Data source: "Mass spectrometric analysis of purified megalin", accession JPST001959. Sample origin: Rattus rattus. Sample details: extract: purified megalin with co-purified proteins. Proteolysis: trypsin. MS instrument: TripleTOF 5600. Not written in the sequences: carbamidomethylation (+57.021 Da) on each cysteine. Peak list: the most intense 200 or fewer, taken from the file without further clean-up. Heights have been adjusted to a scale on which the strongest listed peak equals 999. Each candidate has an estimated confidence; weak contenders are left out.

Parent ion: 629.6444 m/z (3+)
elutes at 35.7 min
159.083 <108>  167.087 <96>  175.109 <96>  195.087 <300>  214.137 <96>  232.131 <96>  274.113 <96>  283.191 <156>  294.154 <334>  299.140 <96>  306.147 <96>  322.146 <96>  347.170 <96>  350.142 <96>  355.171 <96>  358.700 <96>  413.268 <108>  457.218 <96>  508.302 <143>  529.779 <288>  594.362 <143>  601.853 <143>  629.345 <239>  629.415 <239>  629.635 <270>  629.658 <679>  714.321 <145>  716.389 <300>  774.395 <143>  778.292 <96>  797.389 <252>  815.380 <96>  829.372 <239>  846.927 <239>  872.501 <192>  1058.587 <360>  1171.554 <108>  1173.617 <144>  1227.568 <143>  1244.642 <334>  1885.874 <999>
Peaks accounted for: 716.39 (y6), 358.70 (y6 2+), 529.78 (y9 2+), 1244.64 (y11), 797.39 (y13 2+), 846.93 (y14 2+), 195.09 (b2), 294.15 (b3), 457.22 (b4), 829.37 (b7), 1171.55 (b10), 1227.57 (y11-NH3)
Proposed peptide: GHVYWADWGVHAYIGR
Confidence in the match: probable
Modifications: none; Elemental formula: C90H119N25O21; Explained intensity: 33%; Bond coverage: 6 of 15; From protein: Low-density lipoprotein receptor-related protein 2 (Lrp2, P98158); Protein positions: 3335-3350; Neutral mass: 1885.911 Da